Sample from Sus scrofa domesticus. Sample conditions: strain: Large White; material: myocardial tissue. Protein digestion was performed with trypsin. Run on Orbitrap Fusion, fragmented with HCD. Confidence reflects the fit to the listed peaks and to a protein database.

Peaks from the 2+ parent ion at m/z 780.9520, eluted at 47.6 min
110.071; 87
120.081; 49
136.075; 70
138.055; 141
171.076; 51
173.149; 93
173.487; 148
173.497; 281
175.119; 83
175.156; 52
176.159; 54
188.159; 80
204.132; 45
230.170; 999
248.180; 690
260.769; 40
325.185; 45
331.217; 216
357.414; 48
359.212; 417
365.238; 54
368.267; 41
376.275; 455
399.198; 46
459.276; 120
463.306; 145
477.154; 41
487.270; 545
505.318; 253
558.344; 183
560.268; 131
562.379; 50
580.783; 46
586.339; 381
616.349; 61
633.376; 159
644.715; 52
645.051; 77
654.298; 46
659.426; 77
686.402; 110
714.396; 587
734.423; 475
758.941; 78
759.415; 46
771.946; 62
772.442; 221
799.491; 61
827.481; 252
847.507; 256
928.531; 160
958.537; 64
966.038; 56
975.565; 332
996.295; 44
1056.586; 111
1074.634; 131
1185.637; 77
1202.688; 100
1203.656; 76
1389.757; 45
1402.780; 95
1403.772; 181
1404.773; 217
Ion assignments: whole tag (230.170); a1 (331.217); b1 (359.212); y1 (376.275); a2 (459.276); b2 (487.270); y2 (505.318); a3 (558.344); b3 (586.339); y3-17 (616.349); y3 (633.376); a4 (686.402); b4 (714.396); y4 (734.423); precursor-18^2 (771.946); precursor-17^2 (772.442); a5 (799.491); b5 (827.481); y5 (847.507); b6 (928.531); y6-17 (958.537); y6 (975.565); b7 (1056.586); y7 (1074.634); b8 (1185.637); y8 (1202.688)
Rank 1: [TMT6plex]-EQVQITQEK[TMT6plex]
Reliability: 0.99
Runners-up: -
Mods: a TMT 6/10/11-plex tag on the N-terminus and a TMT 6/10/11-plex tag on K9
Chemical formula: C62[13C]8H119N15[15N]2O22
Calculated monoisotopic mass: 1559.8925 Da
Observed mass: 1559.889 Da
Order not fixed by the main ion series: none